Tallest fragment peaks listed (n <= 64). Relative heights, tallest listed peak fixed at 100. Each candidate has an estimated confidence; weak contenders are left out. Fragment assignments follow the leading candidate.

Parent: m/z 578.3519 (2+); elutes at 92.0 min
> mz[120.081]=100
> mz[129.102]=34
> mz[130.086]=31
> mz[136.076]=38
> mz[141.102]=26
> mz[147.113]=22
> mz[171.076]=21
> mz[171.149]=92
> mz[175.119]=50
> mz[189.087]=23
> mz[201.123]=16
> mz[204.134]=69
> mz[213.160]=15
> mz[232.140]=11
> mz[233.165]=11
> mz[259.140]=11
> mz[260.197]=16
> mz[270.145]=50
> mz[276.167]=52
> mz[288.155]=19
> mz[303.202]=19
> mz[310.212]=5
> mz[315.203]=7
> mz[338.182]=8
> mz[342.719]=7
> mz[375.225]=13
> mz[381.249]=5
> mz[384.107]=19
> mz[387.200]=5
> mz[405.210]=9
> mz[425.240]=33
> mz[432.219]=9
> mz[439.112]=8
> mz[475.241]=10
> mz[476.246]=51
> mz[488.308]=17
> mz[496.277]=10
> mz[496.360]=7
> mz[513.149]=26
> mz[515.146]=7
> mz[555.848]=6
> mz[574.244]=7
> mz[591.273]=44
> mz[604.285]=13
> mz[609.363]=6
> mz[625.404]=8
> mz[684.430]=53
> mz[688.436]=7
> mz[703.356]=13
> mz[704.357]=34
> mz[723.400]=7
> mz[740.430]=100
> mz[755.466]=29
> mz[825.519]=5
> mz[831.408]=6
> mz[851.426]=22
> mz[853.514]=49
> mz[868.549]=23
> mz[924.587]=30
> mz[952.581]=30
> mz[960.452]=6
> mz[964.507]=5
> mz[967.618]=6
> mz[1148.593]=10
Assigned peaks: y1 +K 147.113; y2 +L 260.197; y3 +D 375.225; y4 +I 488.308; y6 +PV 684.430; y6++ 342.719; y7 +A 755.466; y8 +L 868.549; y9 +V 967.618; b2 +ST 189.087; b3 +V 288.155; y1-H2O 129.102; y1-NH3 130.086; b2-H2O 171.076; b3-H2O 270.145; internal PVI 310.212; internal VLAP 381.249; internal PVID 425.240
Sequence: STVLAPVIDLK
Posterior probability: 0.99
Mods: none; Elemental formula: C53H94N12O16; Theoretical neutral mass: 1154.6911 Da; Precursor mass error: -1.6 ppm; Bonds covered: 8 of 10; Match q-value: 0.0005; Order taken from the database: S1-T2, P6-V7

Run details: Species in the dataset: Homo sapiens and Mus musculus. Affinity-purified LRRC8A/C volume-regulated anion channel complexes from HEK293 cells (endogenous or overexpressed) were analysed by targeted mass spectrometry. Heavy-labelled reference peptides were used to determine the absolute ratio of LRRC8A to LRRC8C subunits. enzyme=trypsin. Acquired on Orbitrap Exploris 480.